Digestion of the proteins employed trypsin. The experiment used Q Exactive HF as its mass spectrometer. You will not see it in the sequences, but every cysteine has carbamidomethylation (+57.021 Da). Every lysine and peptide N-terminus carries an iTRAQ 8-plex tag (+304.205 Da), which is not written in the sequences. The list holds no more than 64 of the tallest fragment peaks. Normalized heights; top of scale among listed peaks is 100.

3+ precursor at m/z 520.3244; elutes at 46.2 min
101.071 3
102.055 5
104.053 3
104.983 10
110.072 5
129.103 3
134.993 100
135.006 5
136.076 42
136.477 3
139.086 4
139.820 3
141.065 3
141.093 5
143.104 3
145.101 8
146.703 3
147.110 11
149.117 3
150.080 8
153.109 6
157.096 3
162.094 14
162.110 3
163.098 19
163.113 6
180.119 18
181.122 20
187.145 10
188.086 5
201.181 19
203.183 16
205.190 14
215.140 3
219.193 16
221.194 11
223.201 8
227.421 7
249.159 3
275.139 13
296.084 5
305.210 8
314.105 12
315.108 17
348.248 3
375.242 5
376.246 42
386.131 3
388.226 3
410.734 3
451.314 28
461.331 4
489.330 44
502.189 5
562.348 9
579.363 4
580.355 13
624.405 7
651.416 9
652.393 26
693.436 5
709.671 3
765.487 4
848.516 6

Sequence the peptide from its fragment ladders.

Neutral mass 1557.951 Da (precursor m/z 520.3244, 3+).

y-ion series, C-terminus onward, starting at 19.018 (water plus a proton):
y1 451.314: +432.296 = K(+304.21)
y2 580.355: +129.041 = E
y3 693.436: +113.081 = L/I
MH+ - last y ion: 865.52 = a stretch of undetermined residues

b series, N-terminal residue first, counted from a proton (1.007):
b1 376.246: +375.239 = A with the terminal +304.21
b2 489.330: +113.084 = L/I
b3 652.393: +163.063 = Y

Given the precursor mass, the b ion at 652.393 and the y ion at 693.436 break bonds that are 214.14 apart: a mass that would fit L/I + T

Partial sequence: ALY[214.14 Da]LEK. I and L are not distinguished.

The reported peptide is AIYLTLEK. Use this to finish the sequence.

214.14 Da is LT, whose residues add up to 214.132.
Total: 1557.959 Da calculated, 1557.951 Da from the precursor.

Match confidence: secure, 99%
Assignments: imm. E 102.055, imm. Y 136.076, whole tag 305.210, a(1) 348.248, b(1) 376.246, y(1) 451.314, a(2) 461.331, b(2) 489.330, y(2)-H2O 562.348, y(2) 580.355, a(3) 624.405, b(3) 652.393, y(3) 693.436, b(5)-H2O 848.516